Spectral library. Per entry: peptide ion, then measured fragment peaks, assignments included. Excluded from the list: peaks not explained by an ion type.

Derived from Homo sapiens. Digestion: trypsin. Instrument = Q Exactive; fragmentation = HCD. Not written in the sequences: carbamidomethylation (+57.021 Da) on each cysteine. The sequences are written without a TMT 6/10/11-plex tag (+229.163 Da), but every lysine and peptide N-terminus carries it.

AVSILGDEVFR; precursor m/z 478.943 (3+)
120.081	10	imm(F)
145.061	3	internal GD-CO
158.093	6	y1-NH3
171.113	1	internal LG
173.056	8	internal GD
175.119	25	y1
183.113	3	internal SI-H2O
201.123	1	internal SI
217.082	1	internal DE-CO
219.150	2	internal VF-CO
229.118	2	internal EV
230.170	17	tag ion
245.077	5	internal DE
247.144	2	internal VF
273.212	8	a1
286.140	1	internal LGD
301.208	27	b1
302.098	13	internal GDE
305.161	14	y2-NH3
322.188	11	y2
372.281	8	a2
400.276	32	b2
401.166	3	internal GDEV
404.230	1	y3-NH3
421.256	15	y3
459.313	11	a3
469.298	35	b3-H2O
487.308	100	b3
532.288	7	y4-H2O
550.299	27	y4
572.398	16	a4
582.381	16	b4-H2O
600.392	32	b4
665.326	9	y5
704.337	1	y6-H2O
722.347	50	y6
835.432	10	y7
Probability: 0.99

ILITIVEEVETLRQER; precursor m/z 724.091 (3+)
175.119	67	y1
187.144	15	internal IT-CO
199.180	13	internal LI-CO
201.123	12	internal VE-CO
215.139	16	internal IT
227.175	14	internal LI
229.118	20	internal VE
230.170	100	tag ion
259.092	11	internal EE
304.161	7	y2
310.212	13	internal LIT-H2O
315.259	42	a1
328.223	12	internal LIT
343.254	64	b1
358.160	11	internal VEE
401.730	29	y6 2+
432.220	18	y3
456.338	66	b2
515.785	38	y8 2+
569.422	55	b3
571.295	18	y4-NH3
580.307	23	y9 2+
652.459	38	b4-H2O
670.470	90	b4
684.379	10	y5-NH3
694.362	9	y11 2+
718.090	8	precursor-H2O 3+
750.904	8	y12 2+
765.544	27	b5-H2O
783.554	56	b5
785.427	28	y6-NH3
801.428	23	y13 2+
802.452	9	y6
857.970	21	y14 2+
882.622	25	b6
914.509	31	y15 2+
998.576	13	b15 2+
1011.665	19	b7
1013.537	19	y8-NH3
1140.707	12	b8
1142.581	17	y9-NH3
1271.624	24	y10-NH3
1288.650	7	y10
1370.692	19	y11-NH3
1387.717	8	y11
1584.822	9	y13-NH3
Probability: 0.99

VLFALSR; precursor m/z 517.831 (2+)
120.081	21	imm(F)
157.109	2	y1-H2O
158.092	25	y1-NH3
175.119	64	y1
185.129	2	internal AL
201.123	5	internal LS
219.113	8	internal FA
230.170	93	tag ion
233.165	8	internal LF-CO
245.124	23	y2-NH3
261.159	11	internal LF
262.151	8	y2
301.244	30	a1
329.239	45	b1
332.197	20	internal LFA
358.208	7	y3-NH3
375.234	6	y3
414.327	5	a2
429.246	5	y4-NH3
442.323	46	b2
446.273	9	y4
508.826	12	precursor-H2O 2+
561.397	7	a3
576.312	2	y5-NH3
589.391	66	b3
593.340	14	y5
632.433	10	a4
660.428	100	b4
689.403	2	y6-NH3
706.425	38	y6
773.513	21	b5
860.541	6	b6
Probability: 0.99

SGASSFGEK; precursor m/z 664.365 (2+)
230.170	100	tag ion
289.207	4	a1
317.201	5	b1
374.223	5	b2
376.275	35	y1
417.265	6	a3
445.258	13	b3
504.294	4	a4
505.317	3	y2
532.291	17	b4
562.340	23	y3
601.313	3	b5-H2O
619.322	6	b5
655.356	15	precursor-H2O 2+
709.411	5	y4
738.394	11	a6
766.389	12	b6
796.435	5	y5
823.414	5	b7
883.468	16	y6
952.453	14	b8
1011.531	5	y8
Probability: 0.99